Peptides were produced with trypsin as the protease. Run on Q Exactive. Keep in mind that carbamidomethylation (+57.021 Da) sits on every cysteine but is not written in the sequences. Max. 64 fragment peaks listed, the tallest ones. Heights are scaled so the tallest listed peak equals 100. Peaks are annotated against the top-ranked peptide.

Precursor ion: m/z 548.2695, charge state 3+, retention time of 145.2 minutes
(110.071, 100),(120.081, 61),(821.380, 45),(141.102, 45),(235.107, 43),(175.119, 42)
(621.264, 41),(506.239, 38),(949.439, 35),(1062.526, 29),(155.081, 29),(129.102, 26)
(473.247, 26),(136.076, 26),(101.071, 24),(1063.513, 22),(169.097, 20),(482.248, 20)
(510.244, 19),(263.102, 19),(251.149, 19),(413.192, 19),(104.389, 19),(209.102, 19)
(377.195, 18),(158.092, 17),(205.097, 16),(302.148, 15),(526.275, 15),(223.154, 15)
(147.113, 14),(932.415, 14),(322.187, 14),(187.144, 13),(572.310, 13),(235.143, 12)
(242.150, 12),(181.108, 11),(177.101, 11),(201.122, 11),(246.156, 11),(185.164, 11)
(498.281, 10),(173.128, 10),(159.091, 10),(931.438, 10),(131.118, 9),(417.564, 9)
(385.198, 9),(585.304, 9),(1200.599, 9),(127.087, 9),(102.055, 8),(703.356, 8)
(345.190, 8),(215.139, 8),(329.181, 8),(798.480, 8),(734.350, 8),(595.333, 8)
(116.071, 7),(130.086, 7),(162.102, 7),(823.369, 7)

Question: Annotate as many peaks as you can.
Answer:
ion	m/z
y1 +R	175.119
y2 +A	246.156
y3 +M	377.195
y4 +E	506.239
y5 +D	621.264
y6 +L	734.350
y7 +S	821.380
y8 +Q	949.439
y9 +L	1062.526
b2 +AP	169.097
y1-NH3	158.092
y8-NH3	932.415
a2	141.102
int PG-CO	127.087
int PG	155.081
int SL-CO	173.128
int GF-CO	177.101
int AH-CO	181.108
int SL	201.122
int GF	205.097
int AH	209.102
int HL-CO	223.154
int LQ	242.150
int HL	251.149
int PGF	302.148
int AHL	322.187
int LQS	329.181
int GFAH	413.192
int PGFAH	510.244
imm Q	101.071
imm E	102.055
imm H	110.071
imm F	120.081

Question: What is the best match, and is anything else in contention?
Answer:
#1 APGFAHLQSLDEMAR (0.99)

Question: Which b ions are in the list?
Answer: b2.

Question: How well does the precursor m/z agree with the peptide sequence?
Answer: The expected m/z is 548.2717, making the error -4.0 ppm.

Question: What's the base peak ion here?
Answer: m/z 110.071, ion imm H, the immonium ion of histidine.

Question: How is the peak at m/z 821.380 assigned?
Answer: m/z 821.380 = y7; the last 7 residues (SLDEMAR), charge 1+.